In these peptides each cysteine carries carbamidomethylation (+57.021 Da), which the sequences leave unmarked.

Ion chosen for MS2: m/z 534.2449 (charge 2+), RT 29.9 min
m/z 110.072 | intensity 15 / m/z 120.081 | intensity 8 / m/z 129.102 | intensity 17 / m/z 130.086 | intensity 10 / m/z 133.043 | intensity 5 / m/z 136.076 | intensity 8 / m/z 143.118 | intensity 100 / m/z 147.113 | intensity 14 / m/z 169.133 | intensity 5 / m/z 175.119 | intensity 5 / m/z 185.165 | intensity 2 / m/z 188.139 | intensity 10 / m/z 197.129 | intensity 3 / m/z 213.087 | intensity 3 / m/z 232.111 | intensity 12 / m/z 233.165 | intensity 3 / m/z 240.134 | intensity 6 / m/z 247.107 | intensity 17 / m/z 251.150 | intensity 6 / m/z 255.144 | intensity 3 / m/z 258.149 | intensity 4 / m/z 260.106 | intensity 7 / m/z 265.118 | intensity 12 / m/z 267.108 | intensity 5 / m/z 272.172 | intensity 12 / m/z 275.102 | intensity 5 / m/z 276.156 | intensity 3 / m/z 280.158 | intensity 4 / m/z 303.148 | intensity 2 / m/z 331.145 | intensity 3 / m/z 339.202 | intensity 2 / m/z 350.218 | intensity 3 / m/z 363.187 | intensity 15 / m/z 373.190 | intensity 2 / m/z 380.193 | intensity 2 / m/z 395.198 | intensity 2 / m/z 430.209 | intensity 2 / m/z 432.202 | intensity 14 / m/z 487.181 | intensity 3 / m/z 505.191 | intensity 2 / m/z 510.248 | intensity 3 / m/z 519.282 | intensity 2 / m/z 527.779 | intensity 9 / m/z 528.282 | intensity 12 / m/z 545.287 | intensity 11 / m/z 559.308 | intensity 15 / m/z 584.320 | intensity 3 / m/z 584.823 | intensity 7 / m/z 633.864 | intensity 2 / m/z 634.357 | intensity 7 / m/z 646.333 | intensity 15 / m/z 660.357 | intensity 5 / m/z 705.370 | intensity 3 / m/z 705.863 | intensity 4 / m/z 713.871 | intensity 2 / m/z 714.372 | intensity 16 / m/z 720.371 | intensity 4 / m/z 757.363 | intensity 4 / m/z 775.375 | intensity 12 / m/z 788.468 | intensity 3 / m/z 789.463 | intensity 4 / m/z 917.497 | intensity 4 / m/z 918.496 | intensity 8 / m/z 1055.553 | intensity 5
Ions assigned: 175.119 -> y1 +R; 272.172 -> y2 +P; 432.202 -> y3 +C; 545.287 -> y4 +L; 646.333 -> y5 +T; 775.375 -> y6 +E; 255.144 -> y2-NH3; 757.363 -> y6-H2O; 275.102 -> b2-H2O; 505.191 -> b4-H2O; 265.118 -> a2; 133.043 -> imm(C(cam)); 136.076 -> imm(Y)
Possible sequences:
- EYETLCPR (high)
Modified residues: only the fixed ones
Theoretical neutral mass: 1066.4753 Da
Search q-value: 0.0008
Taxon: Homo sapiens
Measured neutral mass: 1066.475 Da

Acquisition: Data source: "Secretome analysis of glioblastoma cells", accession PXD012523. The biological material was derived from Homo sapiens. Conditioned medium filtered and concentrated (10 kDa), ethanol-precipitated, trypsin in-solution digest, SPE desalting; 1 µg peptide on nano-RSLC C18 50 cm, 180 min gradient, Q Exactive Plus, DDA top15 HCD. Recorded for this sample: strain: LN308 glioblastoma cell line; material: conditioned medium (secretome); medium: serum-free DMEM; extract: ethanol-precipitated proteins, tryptic digest. Protease for the digest: trypsin. Fragmentation by HCD.